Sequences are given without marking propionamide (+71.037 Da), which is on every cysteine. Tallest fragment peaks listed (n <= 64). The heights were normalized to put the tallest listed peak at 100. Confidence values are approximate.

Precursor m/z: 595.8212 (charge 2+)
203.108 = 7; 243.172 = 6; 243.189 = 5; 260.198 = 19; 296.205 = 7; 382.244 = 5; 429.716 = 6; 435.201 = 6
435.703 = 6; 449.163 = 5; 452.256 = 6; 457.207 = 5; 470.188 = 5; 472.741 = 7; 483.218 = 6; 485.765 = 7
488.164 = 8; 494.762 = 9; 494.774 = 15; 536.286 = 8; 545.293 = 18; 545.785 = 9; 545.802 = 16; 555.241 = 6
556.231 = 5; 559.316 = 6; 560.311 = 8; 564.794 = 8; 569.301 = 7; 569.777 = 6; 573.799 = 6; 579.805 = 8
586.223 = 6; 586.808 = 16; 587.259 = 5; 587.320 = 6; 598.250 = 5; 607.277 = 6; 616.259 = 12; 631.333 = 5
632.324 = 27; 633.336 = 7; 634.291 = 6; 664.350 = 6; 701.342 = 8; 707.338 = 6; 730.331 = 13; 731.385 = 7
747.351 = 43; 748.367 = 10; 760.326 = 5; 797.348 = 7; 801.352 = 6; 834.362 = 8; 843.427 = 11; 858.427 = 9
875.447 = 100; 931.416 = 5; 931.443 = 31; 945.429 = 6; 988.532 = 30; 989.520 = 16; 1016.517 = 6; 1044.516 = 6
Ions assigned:
ion	m/z
y2 +LK	260.20
y5 +QED	632.32
y6 +D	747.35
y7 +K	875.45
y8 +I	988.53
y8^2	494.77
y9^2 +T	545.29
b5	559.32
b8 +QED	931.44
b9 +L	1044.52
y2-NH3	243.17
y6-NH3	730.33
y7-NH3	858.43
y7-NH3^2	429.72
y8-H2O^2	485.77
y9-H2O^2	536.29
p-H2O^2	586.81
int(DQED)	488.16
Candidate: TTIKDQEDLK (near certain, 99%)
Mods: none
Molecular formula: C50H87N13O20
Precursor error: +7.4 ppm
Bonds covered: 7 of 9
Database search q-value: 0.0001
Protein's organism: Homo sapiens
Residues whose order the peaks leave open: Q6-D8

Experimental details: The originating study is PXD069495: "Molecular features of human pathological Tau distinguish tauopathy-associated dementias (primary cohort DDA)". The sample was obtained from Homo sapiens. Experimental condition: material: cerebral cortex; clinical group: chronic traumatic encephalopathy; extract: sarkosyl-insoluble fraction. Proteins were cut into peptides with trypsin. Mass spectrometer: timsTOF Pro.